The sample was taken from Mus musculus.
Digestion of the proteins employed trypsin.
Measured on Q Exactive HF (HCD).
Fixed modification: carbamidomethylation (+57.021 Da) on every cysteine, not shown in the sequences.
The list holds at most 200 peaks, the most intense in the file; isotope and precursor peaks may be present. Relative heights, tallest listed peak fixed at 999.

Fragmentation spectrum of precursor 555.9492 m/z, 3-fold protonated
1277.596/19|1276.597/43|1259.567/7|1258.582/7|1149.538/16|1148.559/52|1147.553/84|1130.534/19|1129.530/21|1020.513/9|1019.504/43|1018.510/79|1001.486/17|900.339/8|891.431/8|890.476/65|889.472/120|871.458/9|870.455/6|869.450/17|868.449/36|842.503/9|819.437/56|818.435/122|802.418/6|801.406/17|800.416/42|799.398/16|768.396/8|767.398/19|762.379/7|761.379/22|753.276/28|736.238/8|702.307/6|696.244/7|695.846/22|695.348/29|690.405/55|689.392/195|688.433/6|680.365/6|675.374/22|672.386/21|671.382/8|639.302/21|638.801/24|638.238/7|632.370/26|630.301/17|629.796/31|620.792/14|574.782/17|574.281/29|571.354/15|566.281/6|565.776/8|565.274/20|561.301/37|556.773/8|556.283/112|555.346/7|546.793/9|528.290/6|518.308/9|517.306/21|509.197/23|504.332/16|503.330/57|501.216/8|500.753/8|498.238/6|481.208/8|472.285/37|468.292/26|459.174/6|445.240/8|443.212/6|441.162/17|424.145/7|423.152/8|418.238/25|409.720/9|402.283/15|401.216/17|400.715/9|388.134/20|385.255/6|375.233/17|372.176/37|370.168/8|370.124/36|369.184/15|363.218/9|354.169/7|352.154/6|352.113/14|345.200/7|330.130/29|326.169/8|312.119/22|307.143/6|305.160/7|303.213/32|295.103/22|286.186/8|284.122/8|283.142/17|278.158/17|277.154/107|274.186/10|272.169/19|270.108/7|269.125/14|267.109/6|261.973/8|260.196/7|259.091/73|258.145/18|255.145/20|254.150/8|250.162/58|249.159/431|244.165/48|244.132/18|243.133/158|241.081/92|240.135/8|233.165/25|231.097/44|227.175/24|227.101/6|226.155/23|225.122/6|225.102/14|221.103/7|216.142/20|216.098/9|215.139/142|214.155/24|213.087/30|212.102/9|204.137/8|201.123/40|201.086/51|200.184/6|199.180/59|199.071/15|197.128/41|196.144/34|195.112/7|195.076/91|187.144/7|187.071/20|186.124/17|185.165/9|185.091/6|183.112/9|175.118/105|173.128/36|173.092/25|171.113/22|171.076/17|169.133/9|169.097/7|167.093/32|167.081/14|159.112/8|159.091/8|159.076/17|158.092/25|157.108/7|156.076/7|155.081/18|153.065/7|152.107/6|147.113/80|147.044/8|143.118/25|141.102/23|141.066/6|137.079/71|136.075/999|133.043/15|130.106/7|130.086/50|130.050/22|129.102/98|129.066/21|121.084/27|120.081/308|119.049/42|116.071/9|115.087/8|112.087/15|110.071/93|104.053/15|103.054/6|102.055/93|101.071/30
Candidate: YLLEEEAEGETVRK
How sure: 0.99
Could also be: none
Formula: C72H116N18O27
Monoisotopic mass: 1664.8257 Da
Share of listed intensity explained: 65%
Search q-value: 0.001
Protein match: NACHT, LRR and PYD domains-containing protein 3 (Nlrp3, Q8R4B8)
Taxon: Mus musculus
Termini: one end was not made by the enzyme
Interpreted peaks:
y(1): 147.113
y(2): 303.213
y(3): 402.283
y(4): 503.330
y(5): 632.370
y(6): 689.392
y(6)(2+): 345.200
y(7): 818.435
y(7)(2+): 409.720
y(8): 889.472
y(8)(2+): 445.240
y(9): 1018.510
y(10): 1147.553
y(10)(2+): 574.281
y(11): 1276.597
y(11)(2+): 638.801
y(12)(2+): 695.348
b(2): 277.154
y(1)-H2O: 129.102
y(1)-NH3: 130.086
y(2)-NH3: 286.186
y(3)-NH3: 385.255
y(6)-H2O: 671.382
y(7)-H2O: 800.416
y(7)-NH3: 801.406
y(7)-H2O(2+): 400.715
y(8)-H2O: 871.458
y(9)-NH3: 1001.486
y(9)-H2O(2+): 500.753
y(10)-H2O(2+): 565.274
y(11)-H2O: 1258.582
y(11)-NH3: 1259.567
y(11)-H2O(2+): 629.796
a(2): 249.159
int. EG-CO: 159.076
int. EA-CO: 173.092
int. TV-CO: 173.128
int. TV-H2O: 183.112
int. EG: 187.071
int. LL-CO: 199.180
int. EA: 201.086
int. TV: 201.123
int. ET-H2O: 213.087
int. LE-CO: 215.139
int. LE-H2O: 225.122
int. LL: 227.175
int. ET: 231.097
int. EE-H2O: 241.081
int. LE: 243.133
int. EE: 259.091
int. EEA-H2O: 312.119
int. EEA: 330.130
int. EEE-H2O: 370.124
int. LEE: 372.176
int. EEE: 388.134
int. EEEA: 459.174
int. LEEE: 501.216
imm(E): 102.055
imm(R-NH3): 112.087
imm(Y): 136.075
y(1)-H2O M+1: 130.106
imm(Y) M+1: 137.079
int. LL-CO M+1: 200.184
int. LE-CO M+1: 216.142
a(2) M+1: 250.162
b(2) M+1: 278.158
y(4) M+1: 504.332
y(10)-H2O(2+) M+1: 565.776
y(10)-H2O(2+) M+2: 566.281
y(10)(2+) M+1: 574.782
y(11)-H2O(2+) M+1: 630.301
y(11)(2+) M+1: 639.302
y(12)(2+) M+1: 695.846
y(7) M+1: 819.437
y(8) M+1: 890.476
y(9) M+1: 1019.504
y(9) M+2: 1020.513
y(10) M+1: 1148.559
y(11) M+1: 1277.596